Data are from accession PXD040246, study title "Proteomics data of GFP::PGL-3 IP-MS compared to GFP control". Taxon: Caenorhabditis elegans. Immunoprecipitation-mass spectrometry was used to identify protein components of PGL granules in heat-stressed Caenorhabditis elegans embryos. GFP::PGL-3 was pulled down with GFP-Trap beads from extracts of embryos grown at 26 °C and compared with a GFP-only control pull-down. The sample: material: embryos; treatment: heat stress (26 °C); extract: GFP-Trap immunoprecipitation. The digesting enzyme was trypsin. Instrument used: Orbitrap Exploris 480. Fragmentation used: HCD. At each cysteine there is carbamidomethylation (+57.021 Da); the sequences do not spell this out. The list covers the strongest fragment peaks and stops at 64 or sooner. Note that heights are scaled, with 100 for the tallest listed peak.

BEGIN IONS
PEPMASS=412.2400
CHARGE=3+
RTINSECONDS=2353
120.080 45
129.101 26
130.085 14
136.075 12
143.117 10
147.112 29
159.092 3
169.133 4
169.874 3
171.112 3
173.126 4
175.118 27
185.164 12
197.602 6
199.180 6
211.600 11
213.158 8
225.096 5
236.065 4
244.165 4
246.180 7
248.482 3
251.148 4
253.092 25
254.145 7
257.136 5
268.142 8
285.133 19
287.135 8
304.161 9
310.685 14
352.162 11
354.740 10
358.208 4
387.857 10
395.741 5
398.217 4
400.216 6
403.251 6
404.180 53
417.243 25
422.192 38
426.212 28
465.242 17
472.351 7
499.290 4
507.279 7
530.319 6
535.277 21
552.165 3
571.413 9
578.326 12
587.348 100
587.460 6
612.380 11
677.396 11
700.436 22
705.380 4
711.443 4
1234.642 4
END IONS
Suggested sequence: HFHLIGIIER
ID confidence: near certain
Lower-ranked matches: -
Mods: none
Elemental formula: C58H91N17O13
Mass error: -0.0 ppm
Backbone bonds with an ion: 8 of 9
Protein match: Uncharacterized protein (CELE_ZK1127.3, Q23403)
Precursor neutral mass: 1233.698 Da
Residues whose order the peaks leave open: H1-F2
Identified fragments: 120.08 -> F immonium; 143.12 -> int IG-CO; 171.11 -> int IG; 175.12 -> y1; 211.60 -> b3 2+; 251.15 -> int HL; 257.14 -> a2; 268.14 -> b4 2+; 285.13 -> b2; 287.14 -> y2-NH3; 304.16 -> y2; 398.22 -> int FHL; 400.22 -> y3-NH3; 404.18 -> b3-H2O; 417.24 -> y3; 422.19 -> b3; 507.28 -> a4; 535.28 -> b4; 587.35 -> y5; 700.44 -> y6; 705.38 -> b6